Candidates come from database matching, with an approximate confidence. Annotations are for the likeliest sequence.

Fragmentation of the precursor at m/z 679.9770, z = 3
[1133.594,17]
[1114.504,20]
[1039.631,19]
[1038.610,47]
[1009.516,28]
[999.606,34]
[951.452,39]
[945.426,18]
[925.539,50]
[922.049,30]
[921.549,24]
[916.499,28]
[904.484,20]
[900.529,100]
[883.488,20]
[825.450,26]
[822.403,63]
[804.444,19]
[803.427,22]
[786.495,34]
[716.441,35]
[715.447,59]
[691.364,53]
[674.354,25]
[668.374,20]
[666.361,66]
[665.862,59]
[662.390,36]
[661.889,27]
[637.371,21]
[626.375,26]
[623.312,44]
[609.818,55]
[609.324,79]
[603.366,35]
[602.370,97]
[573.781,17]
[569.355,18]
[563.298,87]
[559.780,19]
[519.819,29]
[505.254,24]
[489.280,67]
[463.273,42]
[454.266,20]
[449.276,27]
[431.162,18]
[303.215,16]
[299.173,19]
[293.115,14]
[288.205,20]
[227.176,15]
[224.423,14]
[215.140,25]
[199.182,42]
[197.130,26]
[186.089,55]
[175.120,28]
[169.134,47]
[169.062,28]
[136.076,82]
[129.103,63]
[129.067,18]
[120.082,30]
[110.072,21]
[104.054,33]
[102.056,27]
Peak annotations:
175.120,y1+ +R
288.205,y2+ +L
563.298,y5+ +GSM
691.364,y6+ +Q
822.403,y7+ +M
951.452,y8+ +E
1114.504,y9+ +Y
186.089,b2+ +GQ
169.062,b2-NH3+
431.162,b4-NH3+
102.056,immonium E
104.054,immonium M
120.082,immonium F
136.076,immonium Y
Candidate sequences:
1) GQFDFESLYEMQGSMLR	near certain, 99%
Mods: none
Formula: C89H132N22O29S2
Share of listed intensity explained: 24%
Bonds covered: 8 of 16
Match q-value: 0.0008
Residues the ladder does not order: G1-Q2, F3-L8, G13-M15

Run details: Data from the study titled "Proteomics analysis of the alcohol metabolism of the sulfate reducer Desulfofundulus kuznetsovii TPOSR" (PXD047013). The specimen is from Desulfofundulus sp. TPOSR. Sample conditions: strain: TPOSR (DSM 110707); genome: GCF_011393055.1; material: cells; treatment: lactate (20 mM) as electron donor; time: mid-exponential phase. Enzyme used for proteolysis: trypsin. MS/MS on Orbitrap Exploris 480, fragmentation by HCD.